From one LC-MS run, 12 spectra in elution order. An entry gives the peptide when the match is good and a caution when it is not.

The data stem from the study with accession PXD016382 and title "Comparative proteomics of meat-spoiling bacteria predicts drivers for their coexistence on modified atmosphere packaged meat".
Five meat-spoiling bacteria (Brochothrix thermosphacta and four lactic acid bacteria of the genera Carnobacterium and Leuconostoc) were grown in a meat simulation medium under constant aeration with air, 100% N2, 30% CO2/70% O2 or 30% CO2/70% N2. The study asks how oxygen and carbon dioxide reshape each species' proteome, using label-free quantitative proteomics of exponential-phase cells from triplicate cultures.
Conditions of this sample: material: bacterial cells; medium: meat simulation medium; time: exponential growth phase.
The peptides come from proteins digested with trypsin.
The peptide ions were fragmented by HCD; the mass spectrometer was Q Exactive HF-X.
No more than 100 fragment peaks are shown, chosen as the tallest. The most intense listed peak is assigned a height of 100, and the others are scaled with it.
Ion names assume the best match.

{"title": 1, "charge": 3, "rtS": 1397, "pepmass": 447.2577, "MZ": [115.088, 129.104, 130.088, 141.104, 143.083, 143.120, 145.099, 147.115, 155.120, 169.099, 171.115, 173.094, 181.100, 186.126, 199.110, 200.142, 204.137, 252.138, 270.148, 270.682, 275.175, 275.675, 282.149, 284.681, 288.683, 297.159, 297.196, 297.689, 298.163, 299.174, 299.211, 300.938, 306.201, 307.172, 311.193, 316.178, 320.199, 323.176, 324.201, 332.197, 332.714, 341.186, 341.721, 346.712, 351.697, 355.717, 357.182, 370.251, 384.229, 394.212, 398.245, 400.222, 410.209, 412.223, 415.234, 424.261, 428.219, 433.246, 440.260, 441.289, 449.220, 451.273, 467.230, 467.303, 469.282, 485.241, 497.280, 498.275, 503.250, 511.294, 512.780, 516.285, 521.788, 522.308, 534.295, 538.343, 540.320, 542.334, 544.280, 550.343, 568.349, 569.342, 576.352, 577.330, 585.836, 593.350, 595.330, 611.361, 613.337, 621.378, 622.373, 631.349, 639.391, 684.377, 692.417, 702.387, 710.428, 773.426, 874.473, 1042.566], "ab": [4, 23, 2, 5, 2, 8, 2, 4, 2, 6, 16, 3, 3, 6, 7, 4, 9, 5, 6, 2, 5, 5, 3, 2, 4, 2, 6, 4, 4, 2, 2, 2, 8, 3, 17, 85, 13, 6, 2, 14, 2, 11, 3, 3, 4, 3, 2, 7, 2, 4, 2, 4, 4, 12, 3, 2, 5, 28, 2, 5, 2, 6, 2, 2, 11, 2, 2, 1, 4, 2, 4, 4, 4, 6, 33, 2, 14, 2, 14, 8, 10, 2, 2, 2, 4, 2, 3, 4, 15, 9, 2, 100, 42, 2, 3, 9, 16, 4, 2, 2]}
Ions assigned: none made
Interpretation: no confident match

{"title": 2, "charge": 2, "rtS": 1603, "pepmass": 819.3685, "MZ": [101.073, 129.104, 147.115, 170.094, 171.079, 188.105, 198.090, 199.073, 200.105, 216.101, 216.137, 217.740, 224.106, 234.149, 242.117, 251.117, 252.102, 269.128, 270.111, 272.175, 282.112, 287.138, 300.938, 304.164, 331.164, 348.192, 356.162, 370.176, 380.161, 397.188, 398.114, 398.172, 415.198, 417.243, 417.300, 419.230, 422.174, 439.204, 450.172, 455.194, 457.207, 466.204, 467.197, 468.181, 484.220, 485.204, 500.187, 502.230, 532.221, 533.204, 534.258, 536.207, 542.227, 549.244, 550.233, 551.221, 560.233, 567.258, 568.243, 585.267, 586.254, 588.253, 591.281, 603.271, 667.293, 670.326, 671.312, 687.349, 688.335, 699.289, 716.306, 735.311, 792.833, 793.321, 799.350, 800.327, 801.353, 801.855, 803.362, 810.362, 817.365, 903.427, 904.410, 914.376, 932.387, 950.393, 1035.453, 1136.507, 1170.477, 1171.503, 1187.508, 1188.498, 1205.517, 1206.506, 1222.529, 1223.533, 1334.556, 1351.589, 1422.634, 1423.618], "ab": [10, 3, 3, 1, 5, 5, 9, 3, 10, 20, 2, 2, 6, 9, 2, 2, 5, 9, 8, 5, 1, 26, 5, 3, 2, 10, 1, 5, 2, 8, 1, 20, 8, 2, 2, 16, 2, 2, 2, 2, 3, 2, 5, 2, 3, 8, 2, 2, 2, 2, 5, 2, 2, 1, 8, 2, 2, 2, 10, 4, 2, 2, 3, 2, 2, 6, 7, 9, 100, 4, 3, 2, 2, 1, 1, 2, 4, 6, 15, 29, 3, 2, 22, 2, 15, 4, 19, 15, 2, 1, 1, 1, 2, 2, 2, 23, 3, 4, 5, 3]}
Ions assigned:
mz,ion
147.115,y1
234.149,y2
348.192,y3
419.230,y4
534.258,y5
591.281,y6
688.335,y7
803.362,y8
904.410,y9
1035.453,y10
1136.507,y11
1223.533,y12
1351.589,y13
1422.634,y14
216.101,b2
287.138,b3
415.198,b4
502.230,b5
950.393,b9
129.104,y1-H2O
216.137,y2-H2O
331.164,y3-NH3
670.326,y7-H2O
671.312,y7-NH3
1205.517,y12-H2O
1206.506,y12-NH3
667.293,y13-H2O(2+)
198.090,b2-H2O
199.073,b2-NH3
269.128,b3-H2O
270.111,b3-NH3
397.188,b4-H2O
398.172,b4-NH3
484.220,b5-H2O
485.204,b5-NH3
585.267,b6-H2O
586.254,b6-NH3
716.306,b7-H2O
817.365,b8-H2O
932.387,b9-H2O
101.073,a1
188.105,a2
810.362,precursor-H2O(2+)
200.105,internal AQ
455.194,internal PGN(deam)AN
542.227,internal PGN(deam)ANS
Interpretation: QSAQSTMTDPGN(deam)ANSK, probability 99%
Order not fixed by the main ion series: Q1-S2

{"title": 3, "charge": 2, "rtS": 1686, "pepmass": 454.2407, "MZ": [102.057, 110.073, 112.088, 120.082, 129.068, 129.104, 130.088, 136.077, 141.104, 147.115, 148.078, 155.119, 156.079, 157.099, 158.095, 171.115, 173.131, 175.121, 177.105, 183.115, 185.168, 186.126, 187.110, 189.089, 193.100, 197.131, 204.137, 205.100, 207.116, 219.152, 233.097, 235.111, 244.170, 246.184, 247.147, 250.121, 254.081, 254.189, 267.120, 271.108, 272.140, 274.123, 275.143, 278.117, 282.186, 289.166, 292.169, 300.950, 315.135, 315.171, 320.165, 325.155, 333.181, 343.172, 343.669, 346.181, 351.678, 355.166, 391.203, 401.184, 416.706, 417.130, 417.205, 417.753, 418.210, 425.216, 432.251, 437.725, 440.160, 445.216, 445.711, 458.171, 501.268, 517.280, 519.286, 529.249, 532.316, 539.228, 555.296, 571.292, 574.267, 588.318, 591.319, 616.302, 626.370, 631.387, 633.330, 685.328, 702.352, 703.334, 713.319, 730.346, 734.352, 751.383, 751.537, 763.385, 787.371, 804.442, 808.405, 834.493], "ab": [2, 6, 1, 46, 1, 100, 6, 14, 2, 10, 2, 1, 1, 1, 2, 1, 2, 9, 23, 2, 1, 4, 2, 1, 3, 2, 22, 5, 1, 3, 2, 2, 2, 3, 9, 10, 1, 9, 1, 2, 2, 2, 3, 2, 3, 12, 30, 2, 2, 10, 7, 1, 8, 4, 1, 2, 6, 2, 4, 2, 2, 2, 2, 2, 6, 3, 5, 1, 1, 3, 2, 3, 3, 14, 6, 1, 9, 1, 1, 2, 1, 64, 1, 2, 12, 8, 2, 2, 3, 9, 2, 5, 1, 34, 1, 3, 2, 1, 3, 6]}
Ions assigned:
mz,ion
175.121,y1
289.166,y2
418.210,y3
517.280,y4
588.318,y5
751.383,y6
157.099,b1
320.165,b2
391.203,b3
158.095,y1-NH3
272.140,y2-NH3
401.184,y3-NH3
571.292,y5-NH3
734.352,y6-NH3
129.104,a1
292.169,a2
171.115,internal AV
207.116,internal YA-CO
235.111,internal YA
102.057,immonium E
112.088,immonium R-NH3
136.077,immonium Y
Interpretation: (cam)-VYAVENR, probability 85% / other, probability 15%
Order not fixed by the main ion series: none

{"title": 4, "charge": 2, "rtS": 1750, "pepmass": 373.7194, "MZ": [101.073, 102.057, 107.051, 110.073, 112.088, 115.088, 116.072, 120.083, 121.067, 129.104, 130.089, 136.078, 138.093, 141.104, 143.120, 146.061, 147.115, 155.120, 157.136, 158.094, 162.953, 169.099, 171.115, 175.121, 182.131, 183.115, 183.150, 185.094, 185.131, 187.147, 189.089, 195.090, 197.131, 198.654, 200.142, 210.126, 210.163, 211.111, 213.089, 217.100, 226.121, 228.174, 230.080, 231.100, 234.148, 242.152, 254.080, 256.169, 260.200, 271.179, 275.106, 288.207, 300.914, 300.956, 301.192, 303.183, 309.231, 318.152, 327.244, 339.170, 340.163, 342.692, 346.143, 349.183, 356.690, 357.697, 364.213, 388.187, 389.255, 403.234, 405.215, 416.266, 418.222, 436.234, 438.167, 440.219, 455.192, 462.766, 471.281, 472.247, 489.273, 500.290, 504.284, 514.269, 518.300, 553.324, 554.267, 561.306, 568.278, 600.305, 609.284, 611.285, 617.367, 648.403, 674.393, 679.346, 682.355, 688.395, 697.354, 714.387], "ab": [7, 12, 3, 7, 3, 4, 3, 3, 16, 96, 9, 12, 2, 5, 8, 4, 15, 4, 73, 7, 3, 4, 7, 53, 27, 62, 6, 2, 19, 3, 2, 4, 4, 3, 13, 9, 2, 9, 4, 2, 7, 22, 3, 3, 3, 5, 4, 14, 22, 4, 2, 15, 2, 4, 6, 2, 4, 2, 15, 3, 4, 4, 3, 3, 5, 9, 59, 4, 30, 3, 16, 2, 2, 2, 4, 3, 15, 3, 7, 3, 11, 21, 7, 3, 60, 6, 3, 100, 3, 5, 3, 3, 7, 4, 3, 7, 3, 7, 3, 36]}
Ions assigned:
mz,ion
175.121,y1
405.215,y3
504.284,y4
561.306,y5
674.393,y6
185.131,b2
242.152,b3
158.094,y1-NH3
388.187,y3-NH3
157.136,a2
364.213,precursor-H2O(2+)
102.057,immonium E
112.088,immonium R-NH3
Interpretation: ALGVTER picked at isotope +1, probability 95%
Taxon: Leuconostoc gelidum
Order not fixed by the main ion series: T5-E6

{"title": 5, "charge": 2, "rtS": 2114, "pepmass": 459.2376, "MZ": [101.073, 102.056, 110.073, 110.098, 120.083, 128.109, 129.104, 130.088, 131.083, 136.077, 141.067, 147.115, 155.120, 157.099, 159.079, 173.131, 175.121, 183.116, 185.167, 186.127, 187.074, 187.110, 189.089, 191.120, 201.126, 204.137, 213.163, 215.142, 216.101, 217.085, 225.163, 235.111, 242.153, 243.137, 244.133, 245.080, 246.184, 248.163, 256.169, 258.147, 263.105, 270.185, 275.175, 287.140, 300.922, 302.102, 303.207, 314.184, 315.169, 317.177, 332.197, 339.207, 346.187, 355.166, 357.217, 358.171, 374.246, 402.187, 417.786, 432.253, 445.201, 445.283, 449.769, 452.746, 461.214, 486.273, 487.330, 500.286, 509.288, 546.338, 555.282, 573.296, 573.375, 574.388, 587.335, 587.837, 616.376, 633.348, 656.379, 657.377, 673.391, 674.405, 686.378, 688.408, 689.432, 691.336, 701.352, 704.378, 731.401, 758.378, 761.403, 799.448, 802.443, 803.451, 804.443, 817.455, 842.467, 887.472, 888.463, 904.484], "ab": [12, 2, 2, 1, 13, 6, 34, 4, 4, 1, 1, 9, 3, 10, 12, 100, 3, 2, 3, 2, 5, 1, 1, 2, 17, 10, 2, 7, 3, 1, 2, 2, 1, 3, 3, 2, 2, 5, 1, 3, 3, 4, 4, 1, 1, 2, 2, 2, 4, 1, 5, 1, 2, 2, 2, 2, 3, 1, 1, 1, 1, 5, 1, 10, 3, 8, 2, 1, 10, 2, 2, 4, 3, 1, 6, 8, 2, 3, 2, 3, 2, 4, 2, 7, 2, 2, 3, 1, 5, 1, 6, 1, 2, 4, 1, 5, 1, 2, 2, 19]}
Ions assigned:
mz,ion
147.115,y1
204.137,y2
275.175,y3
374.246,y4
487.330,y5
616.376,y6
731.401,y7
802.443,y8
187.074,b2
302.102,b3
129.104,y1-H2O
130.088,y1-NH3
186.127,y2-H2O
187.110,y2-NH3
258.147,y3-NH3
357.217,y4-NH3
159.079,a2
102.056,immonium E
Interpretation: N(deam)ADEIVAGK, probability 90%
Order not fixed by the main ion series: none

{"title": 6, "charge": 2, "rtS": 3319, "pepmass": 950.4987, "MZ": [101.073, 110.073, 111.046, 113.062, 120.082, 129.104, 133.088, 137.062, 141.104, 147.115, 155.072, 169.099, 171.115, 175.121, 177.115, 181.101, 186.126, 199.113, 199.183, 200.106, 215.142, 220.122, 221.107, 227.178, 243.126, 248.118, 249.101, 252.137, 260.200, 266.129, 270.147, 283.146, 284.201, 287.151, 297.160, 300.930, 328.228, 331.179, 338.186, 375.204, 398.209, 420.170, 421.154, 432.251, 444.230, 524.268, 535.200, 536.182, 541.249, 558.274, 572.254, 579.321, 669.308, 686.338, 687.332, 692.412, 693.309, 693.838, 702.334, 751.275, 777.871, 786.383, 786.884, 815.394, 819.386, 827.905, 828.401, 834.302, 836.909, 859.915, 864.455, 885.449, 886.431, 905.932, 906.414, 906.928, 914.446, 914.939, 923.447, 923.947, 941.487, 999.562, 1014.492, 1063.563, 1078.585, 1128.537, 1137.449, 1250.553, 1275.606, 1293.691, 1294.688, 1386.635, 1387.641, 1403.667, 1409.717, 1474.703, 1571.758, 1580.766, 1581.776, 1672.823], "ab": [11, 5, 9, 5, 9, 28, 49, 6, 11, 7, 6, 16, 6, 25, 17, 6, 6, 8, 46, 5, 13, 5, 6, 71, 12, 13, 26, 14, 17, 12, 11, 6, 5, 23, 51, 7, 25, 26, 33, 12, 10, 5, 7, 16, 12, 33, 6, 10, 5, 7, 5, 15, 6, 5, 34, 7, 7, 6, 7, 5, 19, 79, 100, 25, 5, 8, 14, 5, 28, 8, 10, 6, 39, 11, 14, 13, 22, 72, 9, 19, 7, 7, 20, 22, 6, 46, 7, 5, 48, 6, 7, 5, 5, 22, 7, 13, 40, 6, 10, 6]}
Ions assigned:
mz,ion
175.121,y1
338.186,y2
524.268,y3
687.332,y4
815.394,y5
886.431,y6
1014.492,y7
1128.537,y8
1275.606,y9
1403.667,y10
702.334,y10(2+)
1474.703,y11
1571.758,y12
786.383,y12(2+)
836.909,y13(2+)
227.178,b2
328.228,b3
1386.635,y10-NH3
777.871,y12-NH3(2+)
827.905,y13-H2O(2+)
828.401,y13-NH3(2+)
199.183,a2
941.487,precursor-NH3(2+)
141.104,internal PA-CO
169.099,internal PA
200.106,internal AQ
215.142,internal LT
252.137,internal TPA-H2O
270.147,internal TPA
297.160,internal PAQ
398.209,internal TPAQ
444.230,internal PAQF
558.274,internal PAQFN
686.338,internal PAQFNQ
101.073,immonium Q
120.082,immonium F
786.884,y12(2+) iso1
1387.641,y10-NH3 iso1
Interpretation: LLTPAQFNQAQYWYR picked at isotope +1, probability 99%
Order not fixed by the main ion series: none

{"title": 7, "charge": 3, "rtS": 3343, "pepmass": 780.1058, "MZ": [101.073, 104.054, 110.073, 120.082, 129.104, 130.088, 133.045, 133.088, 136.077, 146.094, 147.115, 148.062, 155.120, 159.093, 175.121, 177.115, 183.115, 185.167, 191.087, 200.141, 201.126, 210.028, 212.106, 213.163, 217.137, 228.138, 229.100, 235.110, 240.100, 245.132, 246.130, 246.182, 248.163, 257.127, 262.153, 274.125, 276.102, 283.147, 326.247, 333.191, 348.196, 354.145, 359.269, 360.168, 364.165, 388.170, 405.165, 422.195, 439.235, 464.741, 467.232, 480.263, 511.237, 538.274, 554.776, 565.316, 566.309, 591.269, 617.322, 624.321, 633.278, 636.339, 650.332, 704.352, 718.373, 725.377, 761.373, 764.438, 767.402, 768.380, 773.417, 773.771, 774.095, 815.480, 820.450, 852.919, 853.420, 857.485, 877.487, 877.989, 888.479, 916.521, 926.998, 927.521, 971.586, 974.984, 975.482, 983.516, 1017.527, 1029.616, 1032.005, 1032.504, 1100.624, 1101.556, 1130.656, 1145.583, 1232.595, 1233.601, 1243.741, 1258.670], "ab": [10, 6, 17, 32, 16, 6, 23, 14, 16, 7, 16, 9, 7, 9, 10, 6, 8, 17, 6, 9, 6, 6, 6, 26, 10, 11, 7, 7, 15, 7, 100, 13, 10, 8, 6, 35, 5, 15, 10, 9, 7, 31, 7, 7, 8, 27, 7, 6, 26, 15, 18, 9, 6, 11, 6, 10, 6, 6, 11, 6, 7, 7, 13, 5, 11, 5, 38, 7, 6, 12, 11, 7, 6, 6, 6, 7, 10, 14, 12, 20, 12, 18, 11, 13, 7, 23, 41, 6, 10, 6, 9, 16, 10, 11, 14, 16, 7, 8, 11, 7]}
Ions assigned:
mz,ion
147.115,y1
246.182,y2
359.269,y3
916.521,y8
1130.656,y10
1243.741,y11
764.438,y13(2+)
877.487,y15(2+)
257.127,b2
129.104,y1-H2O
130.088,y1-NH3
820.450,y14-NH3(2+)
240.100,b2-NH3
354.145,b3-NH3
467.232,b4-NH3
565.316,b5-H2O
464.741,b8-H2O(2+)
538.274,b9-H2O(2+)
101.073,a1
326.247,internal IIV
364.165,internal PEH
511.237,internal PEHF
624.321,internal PEHFL
110.073,immonium H
120.082,immonium F
877.989,y15(2+) iso1
Interpretation: QQNIVPEHFLTITNNDIIVK picked at isotope +2, probability 99%
Order not fixed by the main ion series: N3-V5, P6-E7, H8-F9, T11-I12, T13-I17

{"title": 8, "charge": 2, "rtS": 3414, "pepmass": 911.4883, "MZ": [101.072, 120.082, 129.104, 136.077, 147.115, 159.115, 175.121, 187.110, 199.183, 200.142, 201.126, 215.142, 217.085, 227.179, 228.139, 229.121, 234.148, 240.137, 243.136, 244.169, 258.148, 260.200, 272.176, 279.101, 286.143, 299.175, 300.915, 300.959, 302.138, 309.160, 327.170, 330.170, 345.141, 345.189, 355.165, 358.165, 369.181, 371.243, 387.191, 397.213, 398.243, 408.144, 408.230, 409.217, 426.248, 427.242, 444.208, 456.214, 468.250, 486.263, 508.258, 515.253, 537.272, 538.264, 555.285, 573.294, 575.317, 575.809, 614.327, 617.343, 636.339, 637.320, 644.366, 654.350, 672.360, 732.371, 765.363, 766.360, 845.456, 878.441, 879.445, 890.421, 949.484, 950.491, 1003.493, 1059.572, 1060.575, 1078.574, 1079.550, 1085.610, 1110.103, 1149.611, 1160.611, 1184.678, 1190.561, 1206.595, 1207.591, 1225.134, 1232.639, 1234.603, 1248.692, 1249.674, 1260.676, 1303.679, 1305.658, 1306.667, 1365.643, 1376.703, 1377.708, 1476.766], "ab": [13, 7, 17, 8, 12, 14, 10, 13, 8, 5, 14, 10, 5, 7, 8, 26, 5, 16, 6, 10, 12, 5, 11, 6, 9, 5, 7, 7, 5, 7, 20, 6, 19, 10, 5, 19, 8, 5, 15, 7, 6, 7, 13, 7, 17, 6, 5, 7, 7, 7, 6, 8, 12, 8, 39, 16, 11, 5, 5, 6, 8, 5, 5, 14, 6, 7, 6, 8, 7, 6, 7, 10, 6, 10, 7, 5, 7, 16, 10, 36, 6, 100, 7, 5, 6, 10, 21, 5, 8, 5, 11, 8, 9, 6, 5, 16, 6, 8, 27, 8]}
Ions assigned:
mz,ion
147.115,y1
260.200,y2
1149.611,y10
575.317,y10(2+)
1248.692,y11
1377.708,y12
187.110,b2
573.294,b6
672.360,b7
129.104,y1-H2O
1085.610,y10-CH4SO
1184.678,y11-CH4SO
327.170,b4-H2O
555.285,b6-H2O
654.350,b7-H2O
1079.550,b11-H2O
159.115,a2
644.366,a7
240.137,internal VGT-H2O
258.148,internal VGT
330.170,internal TVE
355.165,internal PQE
387.191,internal GTVE
101.072,immonium Q
120.082,immonium F
Interpretation: SVGTVEVPQEAFM(ox)AVLK picked at isotope +1, probability 90%
Order not fixed by the main ion series: S1-V2, G3-V5, P8-V15

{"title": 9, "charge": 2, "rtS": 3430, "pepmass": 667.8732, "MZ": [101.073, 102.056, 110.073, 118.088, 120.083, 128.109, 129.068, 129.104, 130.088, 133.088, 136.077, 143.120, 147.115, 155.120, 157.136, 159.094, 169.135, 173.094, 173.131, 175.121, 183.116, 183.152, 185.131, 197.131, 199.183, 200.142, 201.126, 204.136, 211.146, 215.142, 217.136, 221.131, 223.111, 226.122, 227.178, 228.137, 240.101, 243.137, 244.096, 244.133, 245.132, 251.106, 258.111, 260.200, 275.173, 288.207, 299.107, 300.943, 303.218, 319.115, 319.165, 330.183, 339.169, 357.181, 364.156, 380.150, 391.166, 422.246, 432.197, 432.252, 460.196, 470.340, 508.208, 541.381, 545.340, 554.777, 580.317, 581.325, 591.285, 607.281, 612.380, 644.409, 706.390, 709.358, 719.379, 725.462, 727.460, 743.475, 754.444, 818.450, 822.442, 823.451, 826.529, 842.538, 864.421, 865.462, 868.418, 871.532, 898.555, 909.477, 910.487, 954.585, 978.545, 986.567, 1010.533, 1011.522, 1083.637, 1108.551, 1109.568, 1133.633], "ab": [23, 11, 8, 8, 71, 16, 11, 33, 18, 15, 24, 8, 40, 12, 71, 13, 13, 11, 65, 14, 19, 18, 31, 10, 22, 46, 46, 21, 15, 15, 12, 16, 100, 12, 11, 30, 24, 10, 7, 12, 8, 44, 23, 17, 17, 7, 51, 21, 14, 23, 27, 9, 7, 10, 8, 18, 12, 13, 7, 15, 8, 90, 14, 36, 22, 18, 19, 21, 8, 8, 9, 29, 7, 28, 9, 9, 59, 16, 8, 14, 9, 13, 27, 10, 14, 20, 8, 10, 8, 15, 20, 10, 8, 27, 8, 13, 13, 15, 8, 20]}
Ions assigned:
mz,ion
147.115,y1
260.200,y2
470.340,y4
541.381,y5
727.460,y6
826.529,y7
954.585,y8
1083.637,y9
251.106,b2
380.150,b3
508.208,b4
607.281,b5
129.104,y1-H2O
130.088,y1-NH3
223.111,a2
339.169,internal EQV-H2O
357.181,internal EQV
101.073,immonium Q
102.056,immonium E
136.077,immonium Y
159.094,immonium W
Interpretation: SYEQVWAPLLK picked at isotope +1, probability 99%
Order not fixed by the main ion series: S1-Y2, P8-L9

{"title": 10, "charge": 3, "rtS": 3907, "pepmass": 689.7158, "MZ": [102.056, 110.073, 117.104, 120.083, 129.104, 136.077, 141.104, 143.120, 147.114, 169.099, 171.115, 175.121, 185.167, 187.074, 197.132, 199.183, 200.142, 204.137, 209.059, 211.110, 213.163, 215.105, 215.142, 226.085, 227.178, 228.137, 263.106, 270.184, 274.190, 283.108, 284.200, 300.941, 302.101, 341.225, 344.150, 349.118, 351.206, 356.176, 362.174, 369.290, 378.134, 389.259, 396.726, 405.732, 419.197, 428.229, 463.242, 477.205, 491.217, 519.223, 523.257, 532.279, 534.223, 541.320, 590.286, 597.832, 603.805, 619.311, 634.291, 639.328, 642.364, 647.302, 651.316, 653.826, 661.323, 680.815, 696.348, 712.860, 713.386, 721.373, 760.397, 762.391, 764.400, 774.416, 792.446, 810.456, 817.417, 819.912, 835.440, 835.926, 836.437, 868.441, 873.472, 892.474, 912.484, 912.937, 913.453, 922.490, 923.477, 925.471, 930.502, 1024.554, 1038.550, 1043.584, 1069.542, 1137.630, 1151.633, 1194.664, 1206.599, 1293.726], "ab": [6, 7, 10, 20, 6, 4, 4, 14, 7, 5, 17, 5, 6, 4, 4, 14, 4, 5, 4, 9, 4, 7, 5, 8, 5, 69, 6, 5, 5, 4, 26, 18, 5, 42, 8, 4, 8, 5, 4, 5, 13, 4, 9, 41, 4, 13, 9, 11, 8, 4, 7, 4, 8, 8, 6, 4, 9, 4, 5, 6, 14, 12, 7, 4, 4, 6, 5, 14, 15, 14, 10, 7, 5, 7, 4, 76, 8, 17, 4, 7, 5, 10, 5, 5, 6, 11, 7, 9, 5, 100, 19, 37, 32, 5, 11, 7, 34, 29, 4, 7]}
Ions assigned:
mz,ion
147.114,y1
204.137,y2
428.229,y4
541.320,y5
642.364,y6
810.456,y8
405.732,y8(2+)
925.471,y9
463.242,y9(2+)
1024.554,y10
1137.630,y11
1194.664,y12
597.832,y12(2+)
1293.726,y13
835.926,y16(2+)
892.474,y17(2+)
171.115,b2
284.200,b3
774.416,b7
873.472,b8
930.502,b9
1043.584,b10
129.104,y1-H2O
792.446,y8-H2O
396.726,y8-H2O(2+)
912.484,b9-H2O
143.120,a2
141.104,internal PA-CO
169.099,internal PA
185.167,internal IV-CO
197.132,internal TL-H2O
199.183,internal II-CO
213.163,internal IV
215.105,internal VD
215.142,internal TL
227.178,internal II
263.106,internal DF
270.184,internal VGI
344.150,internal IDD
362.174,internal DFV
378.134,internal DDF
419.197,internal DFVG
477.205,internal DDFV
491.217,internal IDDF
110.073,immonium H
120.083,immonium F
Interpretation: LGIIDDFVGIVDPATLSHGK, probability 99%
Order not fixed by the main ion series: L1-G2, D5-F7, P13-A14, S17-H18

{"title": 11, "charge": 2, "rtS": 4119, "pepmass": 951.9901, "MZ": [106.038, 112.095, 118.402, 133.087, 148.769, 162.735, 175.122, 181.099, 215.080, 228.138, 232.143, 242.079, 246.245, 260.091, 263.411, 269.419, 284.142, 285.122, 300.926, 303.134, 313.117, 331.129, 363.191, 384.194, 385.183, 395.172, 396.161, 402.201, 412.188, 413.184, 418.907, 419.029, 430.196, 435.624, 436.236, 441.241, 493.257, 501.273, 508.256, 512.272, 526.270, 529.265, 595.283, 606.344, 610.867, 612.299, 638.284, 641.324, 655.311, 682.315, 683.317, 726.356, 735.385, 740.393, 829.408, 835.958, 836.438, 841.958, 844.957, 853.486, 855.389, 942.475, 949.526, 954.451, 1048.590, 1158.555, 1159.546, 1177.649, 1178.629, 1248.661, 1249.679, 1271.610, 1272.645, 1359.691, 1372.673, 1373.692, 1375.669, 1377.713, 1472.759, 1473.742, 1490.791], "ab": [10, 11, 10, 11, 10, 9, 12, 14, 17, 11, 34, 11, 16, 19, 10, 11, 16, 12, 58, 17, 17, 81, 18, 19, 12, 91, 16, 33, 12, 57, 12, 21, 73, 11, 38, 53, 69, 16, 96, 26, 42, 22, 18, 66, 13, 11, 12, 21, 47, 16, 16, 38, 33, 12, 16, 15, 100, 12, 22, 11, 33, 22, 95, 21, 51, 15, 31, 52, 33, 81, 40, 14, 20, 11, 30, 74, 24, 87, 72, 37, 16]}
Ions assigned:
mz,ion
175.122,y1
232.143,y2
436.236,y4
493.257,y5
606.344,y6
735.385,y7
836.438,y8
949.526,y9
1048.590,y10
1177.649,y11
1248.661,y12
1377.713,y13
1490.791,y14
844.957,y16(2+)
215.080,b2
413.184,b4
526.270,b5
655.311,b6
726.356,b7
855.389,b8
954.451,b9
1359.691,y13-H2O
835.958,y16-H2O(2+)
395.172,b4-H2O
396.161,b4-NH3
508.256,b5-H2O
638.284,b6-NH3
284.142,a3
228.138,internal LGG
441.241,internal PTLE
641.324,internal PTLEAE
Interpretation: (carb)-GNPTLEAEVITELGGFGR, probability 90%
Order not fixed by the main ion series: G1-N2, P3-T4, G15-F16

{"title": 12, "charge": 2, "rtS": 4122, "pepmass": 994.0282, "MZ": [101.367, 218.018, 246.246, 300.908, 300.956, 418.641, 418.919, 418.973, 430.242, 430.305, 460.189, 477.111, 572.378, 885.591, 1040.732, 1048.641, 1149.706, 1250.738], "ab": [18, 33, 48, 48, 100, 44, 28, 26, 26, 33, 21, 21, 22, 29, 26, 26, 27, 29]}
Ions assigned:
mz,ion
430.305,y4
572.378,y6
885.591,y9
1048.641,y10
1149.706,y11
1250.738,y12
460.189,b5
Interpretation: VGGDMEFTTYITVAAGILK picked at isotope +1, probability 90%
Taxon: Leuconostoc gelidum
Order not fixed by the main ion series: V1-M5, E6-F7, I11-V13, G16-K19